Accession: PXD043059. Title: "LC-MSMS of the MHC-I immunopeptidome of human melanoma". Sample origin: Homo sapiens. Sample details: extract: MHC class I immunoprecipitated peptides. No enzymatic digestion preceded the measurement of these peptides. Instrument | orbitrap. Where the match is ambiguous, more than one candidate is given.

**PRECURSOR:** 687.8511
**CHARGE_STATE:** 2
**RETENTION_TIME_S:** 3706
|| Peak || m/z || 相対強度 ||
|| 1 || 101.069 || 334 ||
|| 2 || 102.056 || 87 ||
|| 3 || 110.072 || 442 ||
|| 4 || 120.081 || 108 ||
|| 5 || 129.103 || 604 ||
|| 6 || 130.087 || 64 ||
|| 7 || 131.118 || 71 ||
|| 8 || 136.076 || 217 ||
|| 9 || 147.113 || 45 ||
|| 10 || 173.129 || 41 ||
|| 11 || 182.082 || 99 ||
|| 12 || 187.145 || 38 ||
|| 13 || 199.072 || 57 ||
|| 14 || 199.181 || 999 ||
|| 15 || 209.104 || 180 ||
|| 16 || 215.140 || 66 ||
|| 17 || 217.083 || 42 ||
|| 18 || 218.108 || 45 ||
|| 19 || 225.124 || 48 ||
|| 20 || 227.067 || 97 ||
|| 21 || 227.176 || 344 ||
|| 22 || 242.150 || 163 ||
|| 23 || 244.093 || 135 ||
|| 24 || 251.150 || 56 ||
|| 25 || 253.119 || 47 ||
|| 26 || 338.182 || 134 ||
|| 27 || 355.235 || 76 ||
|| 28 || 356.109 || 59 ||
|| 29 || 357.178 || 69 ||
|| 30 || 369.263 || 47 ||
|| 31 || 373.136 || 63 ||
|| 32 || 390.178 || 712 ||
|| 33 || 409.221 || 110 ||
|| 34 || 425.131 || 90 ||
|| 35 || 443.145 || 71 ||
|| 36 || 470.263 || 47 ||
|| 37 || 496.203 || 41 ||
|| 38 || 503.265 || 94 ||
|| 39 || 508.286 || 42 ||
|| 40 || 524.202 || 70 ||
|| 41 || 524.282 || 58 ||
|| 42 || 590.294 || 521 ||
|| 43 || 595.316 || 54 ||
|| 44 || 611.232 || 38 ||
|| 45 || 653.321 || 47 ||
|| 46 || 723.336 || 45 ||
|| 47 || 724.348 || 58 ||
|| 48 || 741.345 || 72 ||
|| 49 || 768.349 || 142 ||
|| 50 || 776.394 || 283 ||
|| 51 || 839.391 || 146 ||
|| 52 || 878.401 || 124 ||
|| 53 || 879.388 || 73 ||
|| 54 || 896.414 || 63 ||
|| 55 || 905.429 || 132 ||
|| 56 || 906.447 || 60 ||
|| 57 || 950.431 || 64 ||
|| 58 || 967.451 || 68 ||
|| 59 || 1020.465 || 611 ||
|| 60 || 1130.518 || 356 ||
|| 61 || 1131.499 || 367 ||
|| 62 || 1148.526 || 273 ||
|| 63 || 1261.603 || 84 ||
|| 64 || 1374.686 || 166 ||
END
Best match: ILQDESVSIHAY
Confidence: 0.99
Modifications: none; Precursor error: +3.6 ppm; Intensity explained: 68%; Bonds covered: 10 of 11; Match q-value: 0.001; Species: Homo sapiens
Matched peaks:
m/z 182.082: y1 +Y
m/z 253.119: y2 +A
m/z 390.178: y3 +H
m/z 503.265: y4 +I
m/z 590.294: y5 +S
m/z 776.394: y7 +SV
m/z 1020.465: y9 +DE
m/z 1148.526: y10 +Q
m/z 1261.603: y11 +L
m/z 227.176: b2 +IL
m/z 355.235: b3 +Q
m/z 470.263: b4 +D
m/z 1130.518: y10-H2O
m/z 1131.499: y10-NH3
m/z 199.181: a2
m/z 1374.686: precursor
m/z 199.072: internal ES-H2O
m/z 209.104: internal HA
m/z 217.083: internal ES
m/z 242.150: internal LQ
m/z 244.093: internal QD
m/z 251.150: internal IH
m/z 338.182: internal SIH
m/z 357.178: internal LQD
m/z 373.136: internal QDE
m/z 409.221: internal SIHA
m/z 102.056: Imm-E
m/z 110.072: Imm-H
m/z 136.076: Imm-Y